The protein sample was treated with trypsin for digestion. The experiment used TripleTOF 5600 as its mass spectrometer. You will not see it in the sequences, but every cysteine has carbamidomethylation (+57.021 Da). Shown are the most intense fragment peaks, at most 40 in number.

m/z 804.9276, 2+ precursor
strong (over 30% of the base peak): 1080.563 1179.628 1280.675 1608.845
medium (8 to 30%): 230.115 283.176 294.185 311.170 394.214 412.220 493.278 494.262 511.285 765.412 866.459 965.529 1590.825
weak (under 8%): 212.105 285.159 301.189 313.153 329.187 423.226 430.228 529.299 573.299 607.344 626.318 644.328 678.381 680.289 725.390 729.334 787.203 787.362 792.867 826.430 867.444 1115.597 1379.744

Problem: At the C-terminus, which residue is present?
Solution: The residue is lysine (K).

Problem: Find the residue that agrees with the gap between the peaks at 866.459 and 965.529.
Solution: The two peaks differ by 99.070; this matches valine (V), residue mass 99.068.

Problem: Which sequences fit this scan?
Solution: AGTVTVDVTSAIAEFK - very strong

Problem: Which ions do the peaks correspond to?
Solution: 212.105 is b3-18, 230.115 is b3, 294.185 is y2, 301.189 is a4, 311.170 is b4-18, 329.187 is b4, 412.220 is b5-18, 423.226 is y3, 430.228 is b5, 494.262 is y4, 511.285 is b6-18, 529.299 is b6, 607.344 is y5, 626.318 is b7-18, 644.328 is b7, 678.381 is y6, 725.390 is b8-18, 765.412 is y7, 826.430 is b9-18, 866.459 is y8, 965.529 is y9, 1080.563 is y10, 1115.597 is b12, 1179.628 is y11, 1280.675 is y12, 1379.744 is y13, 1608.845 is precursor